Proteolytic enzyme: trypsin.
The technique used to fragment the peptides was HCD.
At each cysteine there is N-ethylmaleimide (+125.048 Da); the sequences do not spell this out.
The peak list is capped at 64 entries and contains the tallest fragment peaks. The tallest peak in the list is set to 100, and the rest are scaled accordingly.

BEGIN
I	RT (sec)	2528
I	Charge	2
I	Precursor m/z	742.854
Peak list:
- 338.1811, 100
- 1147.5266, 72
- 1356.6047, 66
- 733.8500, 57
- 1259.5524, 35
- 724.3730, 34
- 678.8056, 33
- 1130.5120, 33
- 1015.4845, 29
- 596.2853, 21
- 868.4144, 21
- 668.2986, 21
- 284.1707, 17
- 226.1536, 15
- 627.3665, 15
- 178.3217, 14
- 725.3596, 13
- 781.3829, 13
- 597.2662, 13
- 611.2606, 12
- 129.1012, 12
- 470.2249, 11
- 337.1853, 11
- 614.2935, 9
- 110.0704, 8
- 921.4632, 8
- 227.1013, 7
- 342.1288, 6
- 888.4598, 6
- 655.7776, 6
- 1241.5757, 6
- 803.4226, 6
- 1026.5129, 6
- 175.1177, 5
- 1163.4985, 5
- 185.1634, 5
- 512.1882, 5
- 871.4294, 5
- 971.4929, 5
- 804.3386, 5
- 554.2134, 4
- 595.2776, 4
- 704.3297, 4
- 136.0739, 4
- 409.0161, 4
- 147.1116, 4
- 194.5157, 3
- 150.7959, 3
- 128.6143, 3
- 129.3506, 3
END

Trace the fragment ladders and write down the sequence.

The 2+ precursor ion, m/z 742.854, has neutral mass 1483.693 Da.

y fragments, read from the C-terminus, starting with one water and one proton (19.018):
y1 175.1177: +156.0999 = R
y2 338.1811: +163.0634 = Y
y 597.2662: +259.0851 = maybe M + Q; order not shown
y 668.2986: +71.0324 = A
y 781.3829: +113.0843 = L/I
y 868.4144: +87.0315 = S
y 1015.4845: +147.0701 = F
y 1130.5120: +115.0275 = D
y 1259.5524: +129.0404 = E
y 1356.6047: +97.0523 = P
The whole peptide (MH+) lies 128.10 above the last y ion, matching K

Beginning at a proton (1.007), read the b ions from the N-terminus:
b2 226.1536: +225.1463 = maybe K + P; order not shown
b4 470.2249: +244.0713 = maybe D + E, or M(+15.99) + P; order not shown
b6 704.3297: +234.1048 = maybe A + Y, or F + S, or H + P; order not shown
b 1147.5266: +443.1969 = an open gap
The gap from the last b ion to the whole peptide (MH+, less water) is 319.16, which corresponds to maybe R + Y; order not shown

Combined: KPEDFSLA(259.0851 Da)YR. These steps give only the mass of each gap. L = Leu or Ile.

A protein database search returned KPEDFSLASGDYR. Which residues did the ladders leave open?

259.0851 Da is SGD, whose residues add up to 259.080.
Its calculated mass is 1483.694 Da, and the precursor gives 1483.693.

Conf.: near certain
Fragment matches:
* 175.1177 = y1+
* 338.1811 = y2+
* 597.2662 = y5+
* 668.2986 = y6+
* 781.3829 = y7+
* 868.4144 = y8+
* 1015.4845 = y9+
* 1130.5120 = y10+
* 1259.5524 = y11+
* 1356.6047 = y12+
* 678.8056 = y12++
* 226.1536 = b2+
* 470.2249 = b4+
* 704.3297 = b6+
* 1147.5266 = b11+
* 337.1853 = b3-H2O+
* 733.8500 = parent-H2O++
* 227.1013 = internal PE
* 342.1288 = internal PED
* 136.0739 = imm Y